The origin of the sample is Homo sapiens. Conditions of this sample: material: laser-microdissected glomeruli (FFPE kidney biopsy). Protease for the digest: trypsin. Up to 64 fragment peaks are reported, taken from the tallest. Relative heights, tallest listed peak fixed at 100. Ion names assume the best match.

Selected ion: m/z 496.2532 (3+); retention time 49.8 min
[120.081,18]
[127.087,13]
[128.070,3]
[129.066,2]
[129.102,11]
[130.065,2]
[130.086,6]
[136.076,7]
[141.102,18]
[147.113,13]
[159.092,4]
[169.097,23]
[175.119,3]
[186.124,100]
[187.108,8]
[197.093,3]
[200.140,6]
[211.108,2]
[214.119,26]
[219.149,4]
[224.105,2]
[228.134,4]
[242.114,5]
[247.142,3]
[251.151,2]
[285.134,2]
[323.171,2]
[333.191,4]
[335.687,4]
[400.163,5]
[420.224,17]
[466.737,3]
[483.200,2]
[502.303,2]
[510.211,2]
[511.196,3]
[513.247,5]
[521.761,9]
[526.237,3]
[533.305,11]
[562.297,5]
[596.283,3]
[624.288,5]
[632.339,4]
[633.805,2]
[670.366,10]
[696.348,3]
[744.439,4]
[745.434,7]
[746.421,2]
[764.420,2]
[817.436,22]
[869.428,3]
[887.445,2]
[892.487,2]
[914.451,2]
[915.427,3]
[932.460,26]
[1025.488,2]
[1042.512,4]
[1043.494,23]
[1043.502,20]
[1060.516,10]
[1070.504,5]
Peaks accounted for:
147.113 → y1 +K
333.191 → y2 +W
420.224 → y3 +S
533.305 → y4 +I
670.366 → y5 +H
335.687 → y5++
817.436 → y6 +F
932.460 → y7 +N(deam)
466.737 → y7++
1060.516 → y8 +Q
214.119 → b2 +NV
129.102 → y1-H2O
130.086 → y1-NH3
914.451 → y7-H2O
915.427 → y7-NH3
1042.512 → y8-H2O
1043.494 → y8-NH3
521.761 → y8-H2O++
197.093 → b2-NH3
186.124 → a2
200.140 → internal-VQ-CO
228.134 → internal-VQ
251.151 → internal-HI
285.134 → internal-FH
400.163 → internal-N(deam)FH
513.247 → internal-N(deam)FHI
120.081 → Imm-F
159.092 → Imm-W
Interpretation: NVNVQN(deam)FHISWK
Confidence: 99%
Modifications: deamidation on N6 | Chemical formula: C68H99N19O19 | Mass error: +0.9 ppm | Intensity explained: 66% | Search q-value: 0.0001 | Protein: Alpha-actinin-4 (ACTN4, O43707) | Protein positions: 182-193 | Protein's organism: Homo sapiens | Precursor neutral mass: 1485.738 Da | Residues the ladder does not order: N1-V2, N3-V4